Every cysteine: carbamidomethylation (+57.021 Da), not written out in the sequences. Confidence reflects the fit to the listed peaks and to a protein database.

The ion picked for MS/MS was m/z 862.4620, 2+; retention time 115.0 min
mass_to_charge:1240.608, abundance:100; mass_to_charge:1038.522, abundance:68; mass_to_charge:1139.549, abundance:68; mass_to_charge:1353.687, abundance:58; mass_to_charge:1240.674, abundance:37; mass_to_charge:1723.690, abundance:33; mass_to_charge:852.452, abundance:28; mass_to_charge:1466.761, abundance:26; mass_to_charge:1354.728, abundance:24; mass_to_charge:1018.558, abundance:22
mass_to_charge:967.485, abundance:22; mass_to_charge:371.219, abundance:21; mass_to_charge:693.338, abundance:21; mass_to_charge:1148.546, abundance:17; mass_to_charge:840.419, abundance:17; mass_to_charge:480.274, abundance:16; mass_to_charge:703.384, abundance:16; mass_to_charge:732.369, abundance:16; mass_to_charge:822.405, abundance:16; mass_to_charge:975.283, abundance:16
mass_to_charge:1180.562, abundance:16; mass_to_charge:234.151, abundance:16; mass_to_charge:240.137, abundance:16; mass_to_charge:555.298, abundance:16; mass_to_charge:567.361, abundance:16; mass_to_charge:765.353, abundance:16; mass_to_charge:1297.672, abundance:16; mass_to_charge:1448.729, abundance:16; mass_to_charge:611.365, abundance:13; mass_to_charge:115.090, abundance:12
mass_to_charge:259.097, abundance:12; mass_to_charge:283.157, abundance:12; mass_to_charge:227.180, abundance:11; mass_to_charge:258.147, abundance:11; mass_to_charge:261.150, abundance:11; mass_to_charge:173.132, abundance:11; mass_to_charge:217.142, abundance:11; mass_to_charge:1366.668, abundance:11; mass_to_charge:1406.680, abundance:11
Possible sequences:
1) GTVLLTTADELTQFSK 90%
Molecular formula: C76H126N18O27; Intensity explained: 46%; From protein: T-complex protein 1 subunit theta (D915_004022, A0A4E0RZX0); Species: Fasciola hepatica; Measured neutral mass: 1722.909 Da
Annotation: 852.452 = y7, 967.485 = y8, 1038.522 = y9, 1139.549 = y10, 1240.608 = y11, 1353.687 = y12, 1466.761 = y13, 258.147 = b3, 240.137 = b3-H2O, 567.361 = b6-H2O

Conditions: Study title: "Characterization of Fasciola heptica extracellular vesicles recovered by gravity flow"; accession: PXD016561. The sample derives from Fasciola hepatica. The sample: material: extracellular vesicles from excretory-secretory products; time: adult stage, 5 h culture; extract: gravity flow dialysis isolation. Enzyme: trypsin.